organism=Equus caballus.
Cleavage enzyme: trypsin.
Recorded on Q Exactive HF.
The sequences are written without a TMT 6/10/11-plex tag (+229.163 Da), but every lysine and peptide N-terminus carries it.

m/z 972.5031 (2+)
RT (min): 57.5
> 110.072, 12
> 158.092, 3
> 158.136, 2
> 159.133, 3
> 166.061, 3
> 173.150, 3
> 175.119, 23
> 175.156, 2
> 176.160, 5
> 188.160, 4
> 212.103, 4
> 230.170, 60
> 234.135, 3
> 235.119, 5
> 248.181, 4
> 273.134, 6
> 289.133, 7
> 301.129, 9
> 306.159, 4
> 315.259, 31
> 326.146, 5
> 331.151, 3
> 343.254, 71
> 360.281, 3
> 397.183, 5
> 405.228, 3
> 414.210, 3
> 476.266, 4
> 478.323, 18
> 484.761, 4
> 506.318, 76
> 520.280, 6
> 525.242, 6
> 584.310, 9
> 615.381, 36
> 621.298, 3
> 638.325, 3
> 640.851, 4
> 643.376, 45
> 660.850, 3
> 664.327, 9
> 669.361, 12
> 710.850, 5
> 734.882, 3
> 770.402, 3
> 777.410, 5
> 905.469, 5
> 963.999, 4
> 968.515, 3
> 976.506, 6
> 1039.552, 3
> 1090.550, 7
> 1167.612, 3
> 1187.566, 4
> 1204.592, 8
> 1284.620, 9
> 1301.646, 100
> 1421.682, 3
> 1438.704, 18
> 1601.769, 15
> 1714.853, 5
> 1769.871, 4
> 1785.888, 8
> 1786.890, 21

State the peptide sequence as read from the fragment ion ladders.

Precursor (2+) at m/z 972.5031: neutral mass 1942.992 Da.

y series, reading in from the C-terminus, initial value water plus a proton (19.018):
y1 175.119: +156.101 = R
y2 306.159: +131.040 = M
y3 405.228: +99.069 = V
y4 476.266: +71.038 = A
y6 664.327: +188.061 = perhaps G + M, or S + T (order unknown)
y7 777.410: +113.083 = L/I
y8 905.469: +128.059 = Q
y9 976.506: +71.037 = A
y10 1090.550: +114.044 = N
y11 1204.592: +114.042 = N
y12 1301.646: +97.054 = P
y13 1438.704: +137.058 = H
y14 1601.769: +163.065 = Y
What is left from the last y ion to MH+: 342.23 = L/I with the terminal +229.16

Here is the b series, read from the N-terminus and starting from a proton (1.007):
b1 343.254: +342.247 = L/I with the terminal +229.16
b2 506.318: +163.064 = Y
b3 643.376: +137.058 = H
b ion 968.515: +325.139 = a stretch of undetermined residues
b ion 1039.552: +71.037 = A
b ion 1167.612: +128.060 = Q

So far the sequence reads LYHPNNAQL<188.061>AVMR, with masses in place of the unread parts. Read L as L or I.

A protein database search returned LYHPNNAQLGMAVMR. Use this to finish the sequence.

The gap of 188.061 is GM, calculated 188.062.
Total: 1943.007 Da calculated, 1942.992 Da from the precursor.

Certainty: 99%
Peak identities: y1 = 175.12 | y2 = 306.16 | y3 = 405.23 | y4 = 476.27 | y6 = 664.33 | y7 = 777.41 | y8 = 905.47 | y9 = 976.51 | y10 = 1090.55 | y11 = 1204.59 | y12 = 1301.65 | y13 = 1438.70 | y14 = 1601.77 | b1 = 343.25 | b2 = 506.32 | b3 = 643.38 | b6 = 968.52 | b7 = 1039.55 | b7^2+ = 520.28 | b8 = 1167.61 | b8^2+ = 584.31 | b9^2+ = 640.85 | b10^2+ = 669.36 | b11^2+ = 734.88 | b12^2+ = 770.40 | y1-NH3 = 158.09 | y2-NH3 = 289.13 | y11-NH3 = 1187.57 | y12-NH3 = 1284.62 | y13-NH3 = 1421.68 | b10-NH3^2+ = 660.85 | a1 = 315.26 | a2 = 478.32 | a3 = 615.38 | precursor-NH3^2+ = 964.00 | PN internal = 212.10 | HP internal = 235.12 | YH-CO internal = 273.13 | YH internal = 301.13 | PNN internal = 326.15 | PNNA internal = 397.18 | PNNAQ internal = 525.24 | PNNAQL internal = 638.33 | immonium H = 110.07 | tag ion = 230.17